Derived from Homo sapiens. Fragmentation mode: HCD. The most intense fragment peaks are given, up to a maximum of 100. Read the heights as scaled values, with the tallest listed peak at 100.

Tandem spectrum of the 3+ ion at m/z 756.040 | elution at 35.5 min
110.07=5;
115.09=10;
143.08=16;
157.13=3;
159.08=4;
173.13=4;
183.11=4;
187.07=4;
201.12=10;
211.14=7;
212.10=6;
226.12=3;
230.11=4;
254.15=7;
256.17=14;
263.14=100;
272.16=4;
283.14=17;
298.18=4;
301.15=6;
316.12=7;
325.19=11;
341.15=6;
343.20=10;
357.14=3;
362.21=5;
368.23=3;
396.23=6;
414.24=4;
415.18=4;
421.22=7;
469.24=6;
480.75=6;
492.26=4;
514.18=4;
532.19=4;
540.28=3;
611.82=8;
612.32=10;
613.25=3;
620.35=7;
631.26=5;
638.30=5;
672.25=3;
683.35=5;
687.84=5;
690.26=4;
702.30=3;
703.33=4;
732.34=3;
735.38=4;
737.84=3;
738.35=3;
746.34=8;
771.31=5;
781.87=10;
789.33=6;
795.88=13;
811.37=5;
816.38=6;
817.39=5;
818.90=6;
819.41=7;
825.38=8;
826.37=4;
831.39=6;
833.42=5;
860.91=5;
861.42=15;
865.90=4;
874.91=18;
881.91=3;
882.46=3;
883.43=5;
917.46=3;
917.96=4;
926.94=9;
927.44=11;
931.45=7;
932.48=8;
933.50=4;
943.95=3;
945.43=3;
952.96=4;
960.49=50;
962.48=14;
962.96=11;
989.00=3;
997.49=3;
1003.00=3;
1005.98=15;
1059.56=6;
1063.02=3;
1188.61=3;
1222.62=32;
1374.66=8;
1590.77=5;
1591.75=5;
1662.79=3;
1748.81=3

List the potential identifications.
AALSASEGEEVPQDKAPSHVPF [near certain]

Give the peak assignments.
110.07: imm H
115.09: a2
143.08: b2
159.08: int(SA)
173.13: int(LS-CO)
183.11: int(LS-H2O)
187.07: int(EG)
201.12: int(LS)
226.12: int(PQ)
254.15: int(ALS-H2O)
256.17: b3
263.14: y2
272.16: int(ALS)
316.12: int(EGE)
325.19: b4-H2O
341.15: int(PQD)
343.20: b4
362.21: y3
396.23: b5-H2O
414.24: b5
415.18: int(GEEV)
421.22: int(PSHV)
469.24: int(PQDK)
540.28: int(PQDKA)
611.82: y11²⁺
612.32: y11²⁺ iso1
683.35: y6
816.38: b9
818.90: y15²⁺
819.41: y15²⁺ iso1
874.91: y16-NH3²⁺
883.43: y16²⁺
926.94: y17²⁺
927.44: y17²⁺ iso1
943.95: b19-H2O²⁺
952.96: b19²⁺
1005.98: y19²⁺
1222.62: y11
1748.81: y16-NH3

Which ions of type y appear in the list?
y2, y3, y6, y11, y15, y16, y17 and y19.

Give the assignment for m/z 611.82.
mz=611.82; ion=y11²⁺; description=the last 11 residues (PQDKAPSHVPF), charge 2+

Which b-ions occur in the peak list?
b2, b3, b4, b5, b9 and b19.